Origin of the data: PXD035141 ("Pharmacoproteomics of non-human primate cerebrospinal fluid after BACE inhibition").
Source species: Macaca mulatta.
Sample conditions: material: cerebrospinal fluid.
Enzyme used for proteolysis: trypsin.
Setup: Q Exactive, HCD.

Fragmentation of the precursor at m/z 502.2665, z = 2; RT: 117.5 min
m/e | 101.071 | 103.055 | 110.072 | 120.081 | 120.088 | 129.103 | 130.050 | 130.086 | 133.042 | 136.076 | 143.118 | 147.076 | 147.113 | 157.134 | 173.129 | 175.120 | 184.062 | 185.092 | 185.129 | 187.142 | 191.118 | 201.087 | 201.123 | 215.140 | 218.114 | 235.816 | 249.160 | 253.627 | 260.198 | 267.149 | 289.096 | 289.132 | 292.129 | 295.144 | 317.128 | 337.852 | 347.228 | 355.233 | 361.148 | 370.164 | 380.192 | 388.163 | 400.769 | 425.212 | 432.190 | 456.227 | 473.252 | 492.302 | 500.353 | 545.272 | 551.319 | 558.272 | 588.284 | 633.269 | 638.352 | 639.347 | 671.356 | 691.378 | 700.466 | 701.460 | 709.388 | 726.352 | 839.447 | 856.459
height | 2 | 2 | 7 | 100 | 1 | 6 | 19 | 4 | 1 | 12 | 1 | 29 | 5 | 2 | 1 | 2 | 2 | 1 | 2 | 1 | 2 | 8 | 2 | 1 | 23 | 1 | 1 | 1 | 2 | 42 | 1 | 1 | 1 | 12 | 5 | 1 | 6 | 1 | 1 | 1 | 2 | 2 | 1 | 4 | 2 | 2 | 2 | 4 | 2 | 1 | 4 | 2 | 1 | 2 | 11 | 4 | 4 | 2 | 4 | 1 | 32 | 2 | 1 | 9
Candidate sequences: {"FFASGFSLK": "99%"}
Modified residues: none; Molecular formula: C50H70N10O12; Theoretical neutral mass: 1002.5175 Da; Share of listed intensity explained: 57%; Bonds covered: 7 of 8; Neutral mass: 1002.518 Da
Peak identities: [(147.113, "y1"), (260.198, "y2"), (347.228, "y3"), (551.319, "y5"), (638.352, "y6"), (709.388, "y7"), (856.459, "y8"), (295.144, "b2"), (129.103, "y1-18"), (130.086, "y1-17"), (691.378, "y7-18"), (267.149, "a2"), (173.129, "internal SL-28"), (201.123, "internal SL"), (292.129, "internal SGF"), (120.081, "imm F")]